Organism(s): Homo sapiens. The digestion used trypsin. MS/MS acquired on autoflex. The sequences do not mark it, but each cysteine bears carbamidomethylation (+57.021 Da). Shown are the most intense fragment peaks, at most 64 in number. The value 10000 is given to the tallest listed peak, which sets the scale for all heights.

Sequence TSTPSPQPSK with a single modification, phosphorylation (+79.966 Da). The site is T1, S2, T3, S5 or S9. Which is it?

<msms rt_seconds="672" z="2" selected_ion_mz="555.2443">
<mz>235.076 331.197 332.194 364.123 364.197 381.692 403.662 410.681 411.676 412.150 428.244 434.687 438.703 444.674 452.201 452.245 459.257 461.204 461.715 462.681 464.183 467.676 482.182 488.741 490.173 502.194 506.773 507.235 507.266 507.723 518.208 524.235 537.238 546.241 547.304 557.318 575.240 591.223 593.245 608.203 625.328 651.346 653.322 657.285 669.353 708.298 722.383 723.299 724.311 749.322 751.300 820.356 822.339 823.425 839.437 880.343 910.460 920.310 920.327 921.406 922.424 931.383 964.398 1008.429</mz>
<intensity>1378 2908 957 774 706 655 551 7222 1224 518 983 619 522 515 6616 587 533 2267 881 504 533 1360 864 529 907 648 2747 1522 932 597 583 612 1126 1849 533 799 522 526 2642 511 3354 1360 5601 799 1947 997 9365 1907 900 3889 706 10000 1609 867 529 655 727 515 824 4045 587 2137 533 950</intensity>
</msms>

The modification is on S5: TSTPS(+79.97)PQPSK. Putting the modification on S5 matches y7(2+) at 410.681, y6 at 723.299 and y7 at 820.356; putting it on T3 does not. With the modification on S5 there is a fit to y7(2+) at 410.681, y7 at 820.356 and y8 at 921.406; with it on S2 there is not. The observation of y7(2+) at 410.681, y7 at 820.356 and y8 at 921.406 is consistent with S5 and inconsistent with T1.

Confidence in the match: high, 98%
Peak labels:
y3	331.197
y4	459.257
y6	723.299
y7	820.356
y7(2+)	410.681
y8	921.406
y8(2+)	461.204
y9	1008.429
y6-98	625.328
y7-98	722.383
y8-98	823.425
y8-18(2+)	452.201
y9-98	910.460
p-18(2+)	546.241